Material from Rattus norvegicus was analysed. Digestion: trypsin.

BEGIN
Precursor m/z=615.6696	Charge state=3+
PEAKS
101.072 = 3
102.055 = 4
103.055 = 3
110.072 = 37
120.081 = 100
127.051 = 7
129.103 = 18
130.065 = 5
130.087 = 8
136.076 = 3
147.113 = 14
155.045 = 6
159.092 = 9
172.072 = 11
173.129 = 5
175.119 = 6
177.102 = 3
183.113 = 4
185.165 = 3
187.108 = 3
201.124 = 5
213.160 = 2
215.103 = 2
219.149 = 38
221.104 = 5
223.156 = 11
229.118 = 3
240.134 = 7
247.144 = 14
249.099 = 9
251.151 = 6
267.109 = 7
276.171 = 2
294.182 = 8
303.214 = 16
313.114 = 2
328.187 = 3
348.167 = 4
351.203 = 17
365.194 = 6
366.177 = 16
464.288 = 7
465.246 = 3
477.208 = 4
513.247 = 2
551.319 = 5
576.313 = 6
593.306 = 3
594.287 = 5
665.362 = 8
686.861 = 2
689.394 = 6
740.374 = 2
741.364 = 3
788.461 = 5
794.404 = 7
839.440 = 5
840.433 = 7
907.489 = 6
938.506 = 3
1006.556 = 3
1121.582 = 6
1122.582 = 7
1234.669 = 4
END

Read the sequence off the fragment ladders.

The neutral mass of the precursor (m/z 615.6696, 3+) is 1843.987 Da.

y series, C-terminal residue first, counted from water plus a proton (19.018):
y1 147.113: +128.095 = K
y2 294.182: +147.069 = F
y3 351.203: +57.021 = G
y4 464.288: +113.085 = L/I
y5 551.319: +87.031 = S
y6 665.362: +114.043 = N
y7 794.404: +129.042 = E
y8 907.489: +113.085 = L/I
y9 1006.556: +99.067 = V
y10 1121.582: +115.026 = D
y11 1234.669: +113.087 = L/I
MH+ minus the last y ion: 610.33 = a stretch that the mass alone does not identify

b series, N-terminal residue first, counted from a proton (1.007):
b2 247.144: +246.137 = a gap consistent with F + V
b? 839.440: +592.296 = a stretch that the mass alone does not identify
b? 938.506: +99.066 = V

The complement of y 1234.669 lies 364.19 from b 247.144: a stretch that the mass alone does not identify

Reading, N- to C-terminus: [gap 246.137][gap 364.19]LDVLENSLGFK (unresolved stretches are given as masses). Mass does not tell L from I, so L stands for either.

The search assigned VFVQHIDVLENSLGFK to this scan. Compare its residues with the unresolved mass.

- VF: calculated 246.137, observed 246.137
- VQH: calculated 364.186, observed 364.19
Whole peptide: calculated 1843.983 Da, measured 1843.987.

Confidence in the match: 0.99
Fragment matches: {"imm(F)": 120.08, "a2": 219.15, "imm(H)": 110.07, "y1-H2O": 129.10, "y3": 351.20, "internal HID": 366.18, "y1": 147.11, "b2": 247.14, "internal HI-CO": 223.16, "y6": 665.36, "y2": 294.18, "y1-NH3": 130.09, "y7": 794.40, "y10 13C": 1122.58, "y4": 464.29, "y10": 1121.58, "internal VQH": 365.19, "y8": 907.49, "internal HI": 251.15, "y5": 551.32, "internal SL-CO": 173.13, "internal SL": 201.12, "b7": 839.44, "imm(E)": 102.06, "internal SL-H2O": 183.11, "y11": 1234.67, "internal DV-CO": 187.11, "imm(Q)": 101.07, "internal ID": 229.12, "internal IDV": 328.19, "internal HIDV": 465.25, "y9": 1006.56, "b8": 938.51, "internal VL-CO": 185.17, "internal DV": 215.10, "internal VL": 213.16, "y2-H2O": 276.17}